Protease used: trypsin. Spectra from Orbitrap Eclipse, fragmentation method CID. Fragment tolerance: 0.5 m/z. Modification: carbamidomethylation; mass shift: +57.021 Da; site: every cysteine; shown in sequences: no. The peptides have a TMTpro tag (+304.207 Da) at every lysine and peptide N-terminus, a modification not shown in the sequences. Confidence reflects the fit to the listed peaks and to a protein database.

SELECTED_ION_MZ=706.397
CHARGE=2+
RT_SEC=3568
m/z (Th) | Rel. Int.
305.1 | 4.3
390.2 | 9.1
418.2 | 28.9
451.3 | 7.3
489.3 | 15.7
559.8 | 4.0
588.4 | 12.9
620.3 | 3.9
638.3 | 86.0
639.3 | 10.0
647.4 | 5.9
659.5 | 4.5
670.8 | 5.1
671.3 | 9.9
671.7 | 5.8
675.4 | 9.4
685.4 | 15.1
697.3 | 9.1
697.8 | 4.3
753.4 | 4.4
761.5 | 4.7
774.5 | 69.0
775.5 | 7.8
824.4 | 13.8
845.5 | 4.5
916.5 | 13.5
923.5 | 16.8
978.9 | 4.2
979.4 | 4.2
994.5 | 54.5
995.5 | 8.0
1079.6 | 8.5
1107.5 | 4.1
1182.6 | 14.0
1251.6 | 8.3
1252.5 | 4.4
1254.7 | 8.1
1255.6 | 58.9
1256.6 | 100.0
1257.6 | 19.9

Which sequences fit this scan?
IAVADAAYGTR
Match confidence: firm

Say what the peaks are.
- 638.3: y6
- 774.5: b5
- 994.5: y10
- 418.2: b1
- 923.5: y9
- 489.3: b2
- 824.4: y8
- 916.5: b7
- 588.4: b3
- 639.3: y6 M+1
- 390.2: a1
- 697.3: p-H2O(2+)
- 1079.6: b8
- 995.5: y10 M+1
- 775.5: b5 M+1
- 659.5: b4
- 845.5: b6
- 753.4: y7
- 620.3: y6-H2O

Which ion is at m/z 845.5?
At m/z 845.5: b6, corresponding to the first 6 residues (IAVADA), charge 1+.

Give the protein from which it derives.
Ig-like domain repeat protein (KY5_5117, A0A291QFC0), residues 276 to 286.

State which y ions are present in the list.
y6, y7, y8, y9 and y10.

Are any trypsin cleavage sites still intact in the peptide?
No, none.